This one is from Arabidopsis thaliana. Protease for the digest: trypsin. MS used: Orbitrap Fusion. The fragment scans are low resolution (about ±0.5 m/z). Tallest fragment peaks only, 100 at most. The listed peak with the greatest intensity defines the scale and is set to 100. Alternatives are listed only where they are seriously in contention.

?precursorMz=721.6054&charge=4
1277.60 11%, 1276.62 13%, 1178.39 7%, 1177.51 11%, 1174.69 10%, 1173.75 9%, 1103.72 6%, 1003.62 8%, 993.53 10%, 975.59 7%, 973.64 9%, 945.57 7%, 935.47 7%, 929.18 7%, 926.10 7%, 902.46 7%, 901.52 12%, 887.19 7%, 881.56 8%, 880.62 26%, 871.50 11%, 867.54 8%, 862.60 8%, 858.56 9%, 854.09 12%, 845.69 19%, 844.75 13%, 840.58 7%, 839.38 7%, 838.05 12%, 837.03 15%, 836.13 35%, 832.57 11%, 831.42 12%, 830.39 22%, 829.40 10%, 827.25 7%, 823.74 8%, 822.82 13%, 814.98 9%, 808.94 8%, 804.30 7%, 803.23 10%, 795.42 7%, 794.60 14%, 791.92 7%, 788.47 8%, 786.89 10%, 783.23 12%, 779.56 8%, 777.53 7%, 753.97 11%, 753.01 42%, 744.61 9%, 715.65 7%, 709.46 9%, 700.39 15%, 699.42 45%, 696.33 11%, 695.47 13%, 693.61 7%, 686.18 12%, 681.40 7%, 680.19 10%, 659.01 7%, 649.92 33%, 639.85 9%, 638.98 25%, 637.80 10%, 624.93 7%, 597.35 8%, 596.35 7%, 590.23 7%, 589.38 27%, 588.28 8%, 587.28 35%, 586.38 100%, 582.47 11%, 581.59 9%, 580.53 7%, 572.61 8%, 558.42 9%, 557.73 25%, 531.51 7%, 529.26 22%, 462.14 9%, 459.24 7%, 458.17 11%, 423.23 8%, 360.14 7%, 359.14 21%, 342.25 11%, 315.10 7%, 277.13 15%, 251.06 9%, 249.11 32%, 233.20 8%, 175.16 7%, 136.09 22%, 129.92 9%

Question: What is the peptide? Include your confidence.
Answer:
- YIPSNTFSHYDQVLDTTAMLGAVPSR (confident, 99%)

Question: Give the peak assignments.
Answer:
m/z 175.16: y1
m/z 359.14: y3
m/z 458.17: y4
m/z 529.26: y5
m/z 586.38: y6
m/z 699.42: y7
m/z 830.39: y8
m/z 901.52: y9
m/z 277.13: b2
m/z 249.11: a2
m/z 136.09: immonium Y
m/z 360.14: y3 isotope
m/z 587.28: y6 isotope
m/z 700.39: y7 isotope
m/z 831.42: y8 isotope
m/z 902.46: y9 isotope

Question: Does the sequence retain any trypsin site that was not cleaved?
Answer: It has none.

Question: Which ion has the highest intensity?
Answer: m/z 586.38 represents y6, namely the last 6 residues (GAVPSR), charge 1+.

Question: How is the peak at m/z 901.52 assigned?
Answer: The signal at m/z 901.52 corresponds to y9, namely the last 9 residues (AMLGAVPSR), charge 1+.